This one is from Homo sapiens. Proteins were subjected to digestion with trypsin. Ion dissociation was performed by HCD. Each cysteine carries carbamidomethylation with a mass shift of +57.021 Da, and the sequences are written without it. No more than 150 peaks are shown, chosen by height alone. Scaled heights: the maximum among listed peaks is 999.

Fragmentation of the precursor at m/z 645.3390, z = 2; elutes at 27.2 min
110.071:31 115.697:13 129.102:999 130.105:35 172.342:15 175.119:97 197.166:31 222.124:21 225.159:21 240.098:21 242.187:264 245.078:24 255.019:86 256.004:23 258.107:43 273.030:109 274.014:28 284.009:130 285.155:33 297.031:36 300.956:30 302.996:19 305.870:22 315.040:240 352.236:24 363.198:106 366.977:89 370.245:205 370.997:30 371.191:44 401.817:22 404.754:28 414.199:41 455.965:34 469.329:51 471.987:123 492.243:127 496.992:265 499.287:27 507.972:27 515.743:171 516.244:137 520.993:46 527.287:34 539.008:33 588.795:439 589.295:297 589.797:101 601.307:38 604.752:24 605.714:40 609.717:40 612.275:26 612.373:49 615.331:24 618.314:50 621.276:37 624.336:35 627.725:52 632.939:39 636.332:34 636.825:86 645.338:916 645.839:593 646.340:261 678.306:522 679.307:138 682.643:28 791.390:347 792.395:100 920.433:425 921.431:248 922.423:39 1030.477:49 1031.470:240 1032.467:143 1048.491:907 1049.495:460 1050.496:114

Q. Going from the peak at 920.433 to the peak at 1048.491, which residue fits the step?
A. The residue mass of glutamine (Q) is 128.059, which matches the gap of 128.058.

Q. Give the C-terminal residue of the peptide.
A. It is arginine (R).

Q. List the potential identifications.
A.
1. IKQELGEESTR (high, 99%)

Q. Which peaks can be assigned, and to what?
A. 175.119 [y1], 225.159 [b2-17], 240.098 [int(QE-18)], 242.187 [b2], 258.107 [int(QE)], 352.236 [b3-18], 363.198 [y3], 370.245 [b3], 371.191 [int(QEL)], 492.243 [y4], 499.287 [b4], 515.743 [y9-18^2], 516.244 [y9-18^2+i], 588.795 [y10^2], 589.295 [y10^2+i], 589.797 [y10^2+2i], 612.373 [b5], 636.332 [prec-18^2], 636.825 [prec-17^2], 645.338 [prec^2], 645.839 [prec^2+i], 646.340 [prec^2+2i], 678.306 [y6], 679.307 [y6+i], 791.390 [y7], 792.395 [y7+i], 920.433 [y8], 921.431 [y8+i], 1030.477 [y9-18], 1031.470 [y9-17], 1032.467 [y9-17+i], 1048.491 [y9], 1049.495 [y9+i], 1050.496 [y9+2i]

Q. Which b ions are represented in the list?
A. b2, b3, b4 and b5.

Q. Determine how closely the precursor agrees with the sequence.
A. +0.9 ppm, based on a calculated m/z of 645.3384.

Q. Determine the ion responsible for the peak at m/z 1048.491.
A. The peak at m/z 1048.491 belongs to y9, i.e. the last 9 residues (QELGEESTR), charge 1+.